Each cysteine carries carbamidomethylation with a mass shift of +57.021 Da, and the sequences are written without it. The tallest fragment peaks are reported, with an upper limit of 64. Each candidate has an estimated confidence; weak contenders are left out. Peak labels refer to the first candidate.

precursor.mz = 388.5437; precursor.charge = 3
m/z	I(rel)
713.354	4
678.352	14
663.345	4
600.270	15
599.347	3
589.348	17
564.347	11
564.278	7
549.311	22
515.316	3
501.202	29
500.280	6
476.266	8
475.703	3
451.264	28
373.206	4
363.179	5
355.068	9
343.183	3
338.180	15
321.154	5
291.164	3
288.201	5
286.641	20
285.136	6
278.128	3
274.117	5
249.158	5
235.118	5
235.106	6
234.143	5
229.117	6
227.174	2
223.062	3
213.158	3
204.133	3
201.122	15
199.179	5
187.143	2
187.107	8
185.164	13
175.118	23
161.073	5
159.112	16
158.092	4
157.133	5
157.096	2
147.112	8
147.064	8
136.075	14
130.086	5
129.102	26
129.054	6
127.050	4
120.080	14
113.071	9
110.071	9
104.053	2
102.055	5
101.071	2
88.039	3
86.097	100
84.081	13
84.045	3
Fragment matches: 175.118 y1 +R | 338.180 y2 +Y | 451.264 y3 +L | 564.347 y4 +L | 501.202 b5 | 600.270 b6 +V | 713.354 b7 +L | 158.092 y1-NH3 | 321.154 y2-NH3 | 86.097 Imm-L/I | 88.039 Imm-D | 136.075 Imm-Y
Ranked matches:
#1 GGRDDVLLYR (0.99)
Matched intensity: 40%
Backbone bonds with an ion: 5 of 9
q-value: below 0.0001
Protein's organism: Sparus aurata
Residues whose order the peaks leave open: G1-D5

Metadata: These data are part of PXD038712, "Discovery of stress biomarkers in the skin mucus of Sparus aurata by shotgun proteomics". The sample under study is from Sparus aurata. Digested with trypsin. The instrument used was Q Exactive.